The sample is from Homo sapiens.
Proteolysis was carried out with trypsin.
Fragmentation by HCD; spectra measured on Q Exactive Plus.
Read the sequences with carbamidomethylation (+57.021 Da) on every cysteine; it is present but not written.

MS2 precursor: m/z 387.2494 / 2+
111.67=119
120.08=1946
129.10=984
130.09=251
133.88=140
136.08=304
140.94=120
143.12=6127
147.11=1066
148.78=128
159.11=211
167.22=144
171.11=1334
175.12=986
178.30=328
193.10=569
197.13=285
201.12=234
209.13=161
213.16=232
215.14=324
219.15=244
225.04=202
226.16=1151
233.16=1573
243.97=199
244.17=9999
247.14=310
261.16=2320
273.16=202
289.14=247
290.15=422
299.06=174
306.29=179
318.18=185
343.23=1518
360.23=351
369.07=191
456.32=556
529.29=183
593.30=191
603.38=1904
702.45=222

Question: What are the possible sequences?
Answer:
#1 AVFLVPK | confident

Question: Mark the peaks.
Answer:
y1 147.11
y2 244.17
y3 343.23
y4 456.32
y5 603.38
y6 702.45
b2 171.11
b3 318.18
y1-H2O 129.10
y1-NH3 130.09
y2-H2O 226.16
a2 143.12
internal-VP 197.13
internal-LV 213.16
internal-VF-CO 219.15
internal-FL-CO 233.16
internal-VF 247.14
internal-FL 261.16
internal-VFL 360.23
immonium F 120.08

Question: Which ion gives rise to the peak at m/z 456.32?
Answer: The signal at m/z 456.32 corresponds to y4, namely the last 4 residues (LVPK), charge 1+.

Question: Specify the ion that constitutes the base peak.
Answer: m/z 244.17, ion y2, the last 2 residues (PK), charge 1+.

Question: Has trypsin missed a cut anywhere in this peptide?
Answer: The peptide contains none.